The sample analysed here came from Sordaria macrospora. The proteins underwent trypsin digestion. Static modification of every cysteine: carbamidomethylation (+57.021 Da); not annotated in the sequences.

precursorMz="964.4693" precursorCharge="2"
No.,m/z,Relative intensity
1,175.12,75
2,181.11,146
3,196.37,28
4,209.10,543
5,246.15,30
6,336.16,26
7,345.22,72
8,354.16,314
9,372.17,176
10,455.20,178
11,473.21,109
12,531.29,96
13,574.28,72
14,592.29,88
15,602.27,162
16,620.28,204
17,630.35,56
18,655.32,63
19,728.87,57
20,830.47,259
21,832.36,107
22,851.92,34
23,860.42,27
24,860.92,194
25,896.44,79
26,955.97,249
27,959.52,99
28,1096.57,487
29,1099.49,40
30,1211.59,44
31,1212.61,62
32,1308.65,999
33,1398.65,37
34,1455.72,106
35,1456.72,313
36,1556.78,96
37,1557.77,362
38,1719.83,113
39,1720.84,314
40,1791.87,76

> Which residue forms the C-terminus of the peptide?
Arginine, i.e. R.

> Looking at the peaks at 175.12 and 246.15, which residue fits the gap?
The residue mass of alanine (A) is 71.04, which matches the gap of 71.03.

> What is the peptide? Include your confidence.
HAYTFPDHESLVGEVAR
Confidence: 0.99

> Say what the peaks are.
y1+ = 175.12; y2+ = 246.15; y3+ = 345.22; y5+ = 531.29; y6+ = 630.35; y8+ = 830.47; y9+ = 959.52; y10+ = 1096.57; y11+ = 1211.59; y12+ = 1308.65; y13+ = 1455.72; y14+ = 1556.78; y15+ = 1719.83; y15++ = 860.42; b2+ = 209.10; b3+ = 372.17; b4+ = 473.21; b5+ = 620.28; b7+ = 832.36; b3-H2O+ = 354.16; b4-H2O+ = 455.20; b5-H2O+ = 602.27; a2+ = 181.11; a5+ = 592.29; internal AYT = 336.16; y11+ isotope = 1212.61

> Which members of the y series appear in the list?
y1, y2, y3, y5, y6, y8, y9, y10, y11, y12, y13, y14 and y15.

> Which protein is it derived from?
5-oxoprolinase (SMACR_03136, A0A8S8ZXX1), residues 212 to 228.